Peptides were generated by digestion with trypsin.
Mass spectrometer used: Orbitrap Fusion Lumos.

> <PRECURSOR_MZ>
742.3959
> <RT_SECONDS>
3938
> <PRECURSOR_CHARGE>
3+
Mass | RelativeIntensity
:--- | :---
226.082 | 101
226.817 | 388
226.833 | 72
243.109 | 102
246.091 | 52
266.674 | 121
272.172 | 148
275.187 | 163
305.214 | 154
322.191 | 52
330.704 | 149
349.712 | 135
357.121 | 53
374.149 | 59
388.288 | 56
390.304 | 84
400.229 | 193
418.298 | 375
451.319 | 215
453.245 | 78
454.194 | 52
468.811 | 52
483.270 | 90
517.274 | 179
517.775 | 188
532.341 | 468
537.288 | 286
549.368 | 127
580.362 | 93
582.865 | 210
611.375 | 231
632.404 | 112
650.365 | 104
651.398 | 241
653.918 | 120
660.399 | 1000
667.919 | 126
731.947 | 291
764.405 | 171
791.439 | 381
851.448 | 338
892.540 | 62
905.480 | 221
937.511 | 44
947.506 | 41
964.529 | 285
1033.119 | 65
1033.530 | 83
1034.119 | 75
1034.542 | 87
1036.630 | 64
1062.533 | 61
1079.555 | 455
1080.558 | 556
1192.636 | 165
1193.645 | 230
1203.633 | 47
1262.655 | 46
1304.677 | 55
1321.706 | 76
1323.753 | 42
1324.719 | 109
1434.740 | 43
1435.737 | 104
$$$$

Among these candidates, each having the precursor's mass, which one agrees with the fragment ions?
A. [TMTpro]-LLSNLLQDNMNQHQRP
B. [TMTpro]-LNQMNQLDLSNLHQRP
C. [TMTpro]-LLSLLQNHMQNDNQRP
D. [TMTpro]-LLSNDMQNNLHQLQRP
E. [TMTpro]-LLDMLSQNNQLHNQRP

B, sequence [TMTpro]-LNQMNQLDLSNLHQRP.

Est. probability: 0.99
Fragment assignments:
int(NQ) 243.109
int(MN) 246.091
y(2) 272.172
tag ion 305.214
int(NQM) 374.149
a(1) 390.304
y(3) 400.229
b(1) 418.298
b(2) 532.341
y(4) 537.288
a(3) 632.404
y(5) 650.365
b(3) 660.399
y(6) 764.405
b(4) 791.439
y(7) 851.448
b(5) 905.480
y(8)-NH3 947.506
y(8) 964.529
b(6) 1033.530
y(9)-NH3 1062.533
y(9) 1079.555
y(9) iso1 1080.558
y(10) 1192.636
y(10) iso1 1193.645
y(12) 1434.740